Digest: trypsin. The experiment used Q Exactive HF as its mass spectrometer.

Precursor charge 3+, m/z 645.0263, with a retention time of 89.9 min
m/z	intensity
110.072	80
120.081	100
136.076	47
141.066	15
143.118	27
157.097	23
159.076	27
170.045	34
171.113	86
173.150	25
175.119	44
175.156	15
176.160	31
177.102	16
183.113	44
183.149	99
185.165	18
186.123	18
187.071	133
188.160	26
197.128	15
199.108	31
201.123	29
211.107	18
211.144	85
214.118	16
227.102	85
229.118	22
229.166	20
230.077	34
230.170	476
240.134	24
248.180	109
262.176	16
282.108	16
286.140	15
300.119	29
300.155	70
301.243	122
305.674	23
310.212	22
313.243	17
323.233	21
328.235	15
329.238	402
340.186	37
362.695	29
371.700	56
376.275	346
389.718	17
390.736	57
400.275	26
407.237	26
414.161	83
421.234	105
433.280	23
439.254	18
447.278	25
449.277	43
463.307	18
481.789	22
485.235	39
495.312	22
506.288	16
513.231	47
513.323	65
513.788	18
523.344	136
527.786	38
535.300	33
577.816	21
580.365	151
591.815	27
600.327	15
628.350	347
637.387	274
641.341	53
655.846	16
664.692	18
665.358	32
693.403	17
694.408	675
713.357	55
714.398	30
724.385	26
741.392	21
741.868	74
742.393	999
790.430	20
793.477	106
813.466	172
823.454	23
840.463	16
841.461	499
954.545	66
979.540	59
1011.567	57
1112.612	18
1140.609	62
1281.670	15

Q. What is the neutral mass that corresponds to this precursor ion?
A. Taking the proton mass 1.00728 off the m/z and then multiplying by 3 gives 1932.057 Da.

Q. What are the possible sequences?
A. {"(+229.16)-VPSDNVLGEVGGGFK(+229.16)": 0.99}

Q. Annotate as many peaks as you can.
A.
120.081 → F immonium
143.118 → internal LG-CO
157.097 → internal VG
159.076 → internal GE-CO
171.113 → internal LG
186.123 → internal NV-CO
187.071 → internal GE
201.123 → internal EV-CO
211.107 → internal EV-H2O
214.118 → internal NV
229.118 → internal EV
230.077 → internal DN
230.170 → intact tag
262.176 → y2++
282.108 → internal PSD-H2O
286.140 → internal GEV
300.119 → internal PSD
300.155 → internal LGE
301.243 → a1
329.238 → b1
376.275 → y1
414.161 → internal PSDN
495.312 → b3-H2O
513.231 → internal PSDNV
513.323 → b3
523.344 → y2
580.365 → y3
628.350 → b4
637.387 → y4
694.408 → y5
714.398 → a5
724.385 → b5-H2O
742.393 → b5
793.477 → y6
813.466 → a6
823.454 → b6-H2O
841.461 → b6
954.545 → b7
979.540 → y8
1011.567 → b8
1112.612 → a9
1140.609 → b9

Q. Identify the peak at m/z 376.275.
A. The ion observed at m/z 376.275 is y1. It represents the last residue (K), charge 1+.

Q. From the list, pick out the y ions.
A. y1, y2, y3, y4, y5, y6 and y8.

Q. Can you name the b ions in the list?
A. b1, b3, b4, b5, b6, b7, b8 and b9.